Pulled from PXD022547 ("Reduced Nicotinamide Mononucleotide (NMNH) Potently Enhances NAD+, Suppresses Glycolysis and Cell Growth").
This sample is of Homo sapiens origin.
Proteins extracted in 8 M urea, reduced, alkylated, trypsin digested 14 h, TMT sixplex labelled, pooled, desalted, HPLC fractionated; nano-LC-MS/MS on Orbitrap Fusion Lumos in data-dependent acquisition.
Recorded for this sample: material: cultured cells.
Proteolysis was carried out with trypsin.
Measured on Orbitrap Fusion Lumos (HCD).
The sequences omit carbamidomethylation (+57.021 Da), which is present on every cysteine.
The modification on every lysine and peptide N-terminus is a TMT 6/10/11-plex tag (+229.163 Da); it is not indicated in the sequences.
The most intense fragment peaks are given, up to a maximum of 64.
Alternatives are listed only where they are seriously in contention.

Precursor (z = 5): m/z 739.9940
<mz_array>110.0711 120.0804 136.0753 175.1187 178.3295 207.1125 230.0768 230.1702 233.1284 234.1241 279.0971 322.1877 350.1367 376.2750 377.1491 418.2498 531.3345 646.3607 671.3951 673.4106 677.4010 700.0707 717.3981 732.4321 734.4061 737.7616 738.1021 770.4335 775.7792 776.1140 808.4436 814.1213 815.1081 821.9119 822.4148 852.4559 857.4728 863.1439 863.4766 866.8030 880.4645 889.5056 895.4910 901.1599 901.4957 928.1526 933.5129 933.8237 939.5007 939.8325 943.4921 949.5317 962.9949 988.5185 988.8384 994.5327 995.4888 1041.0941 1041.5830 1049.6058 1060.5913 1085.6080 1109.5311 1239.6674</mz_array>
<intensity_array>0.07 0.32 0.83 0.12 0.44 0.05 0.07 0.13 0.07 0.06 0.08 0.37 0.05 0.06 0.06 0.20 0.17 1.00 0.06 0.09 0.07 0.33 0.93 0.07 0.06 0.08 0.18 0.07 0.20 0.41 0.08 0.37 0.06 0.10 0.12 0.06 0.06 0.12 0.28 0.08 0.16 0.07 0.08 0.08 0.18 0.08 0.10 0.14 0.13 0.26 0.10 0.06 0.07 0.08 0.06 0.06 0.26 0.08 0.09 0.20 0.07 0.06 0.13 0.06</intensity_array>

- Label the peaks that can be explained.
  H immonium 110.0711 | F immonium 120.0804 | Y immonium 136.0753 | y1 175.1187 | internal-DN 230.0768 | whole tag 230.1702 | internal-YD 279.0971 | y2 322.1877 | internal-DAY 350.1367 | b2 418.2498 | b3 531.3345 | b4 646.3607 | y5 677.4010 | y15^3 700.0707 | b5 717.3981 | y16^3 737.7616 | y16^3 13C 738.1021 | y17^3 775.7792 | y17^3 13C 776.1140 | y18^3 814.1213 | y19^3 863.1439 | y19^3 13C 863.4766 | b6 880.4645 | y20^3 901.1599 | y20^3 13C 901.4957 | y21^3 939.5007 | y21^3 13C 939.8325 | y7 943.4921 | b7 995.4888 | y15-NH3^2 1041.0941 | y15^2 1049.6058 | b8 1109.5311

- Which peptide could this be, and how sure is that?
  TSIDAYDNFDNISLAQRLEKHELIEFR
Probability correct: 0.99